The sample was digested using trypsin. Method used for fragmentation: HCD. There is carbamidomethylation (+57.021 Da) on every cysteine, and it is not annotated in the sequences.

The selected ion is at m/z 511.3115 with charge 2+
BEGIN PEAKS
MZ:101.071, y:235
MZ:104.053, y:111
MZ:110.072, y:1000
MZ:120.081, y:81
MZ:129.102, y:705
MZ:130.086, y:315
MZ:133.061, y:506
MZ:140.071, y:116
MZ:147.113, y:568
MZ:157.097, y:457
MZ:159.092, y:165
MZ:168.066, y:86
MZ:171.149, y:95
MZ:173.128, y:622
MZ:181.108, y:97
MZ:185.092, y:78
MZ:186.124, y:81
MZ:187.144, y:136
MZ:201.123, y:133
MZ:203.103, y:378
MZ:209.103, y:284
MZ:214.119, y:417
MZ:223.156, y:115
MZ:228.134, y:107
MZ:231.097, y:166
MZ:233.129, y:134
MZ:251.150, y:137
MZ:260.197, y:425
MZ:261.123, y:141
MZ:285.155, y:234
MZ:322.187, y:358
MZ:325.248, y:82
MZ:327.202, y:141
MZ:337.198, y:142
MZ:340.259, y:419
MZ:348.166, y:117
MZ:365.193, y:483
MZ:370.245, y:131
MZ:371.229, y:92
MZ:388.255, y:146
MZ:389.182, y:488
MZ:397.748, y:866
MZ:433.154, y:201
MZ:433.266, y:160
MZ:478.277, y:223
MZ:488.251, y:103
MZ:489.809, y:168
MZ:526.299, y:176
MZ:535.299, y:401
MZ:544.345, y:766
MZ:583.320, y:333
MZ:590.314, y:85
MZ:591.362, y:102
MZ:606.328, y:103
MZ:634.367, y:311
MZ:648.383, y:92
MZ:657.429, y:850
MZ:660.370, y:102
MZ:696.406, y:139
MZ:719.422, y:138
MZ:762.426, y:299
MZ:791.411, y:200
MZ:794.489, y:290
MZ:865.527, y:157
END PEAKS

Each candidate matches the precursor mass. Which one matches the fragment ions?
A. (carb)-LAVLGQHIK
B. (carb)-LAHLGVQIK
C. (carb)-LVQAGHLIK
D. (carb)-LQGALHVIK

Choice B, (carb)-LAHLGVQIK. Compare the matched b and y ions: 10 for A, 16 for B, 6 for C and 8 for D.

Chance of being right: 90%
Fragment assignments: [(101.071, "Imm-Q"), (110.072, "Imm-H"), (129.102, "a(1)"), (130.086, "y(1)-NH3"), (147.113, "y(1)"), (157.097, "b(1)"), (181.108, "int AH-CO"), (209.103, "int AH"), (223.156, "int HL-CO"), (228.134, "b(2)"), (251.150, "int HL"), (260.197, "y(2)"), (285.155, "int GVQ"), (322.187, "int AHL"), (337.198, "a(3)"), (365.193, "b(3)"), (370.245, "y(3)-H2O"), (371.229, "y(3)-NH3"), (388.255, "y(3)"), (397.748, "y(7)^2+"), (433.266, "y(8)^2+"), (478.277, "b(4)"), (535.299, "b(5)"), (544.345, "y(5)"), (634.367, "b(6)"), (657.429, "y(6)"), (762.426, "b(7)"), (794.489, "y(7)"), (865.527, "y(8)")]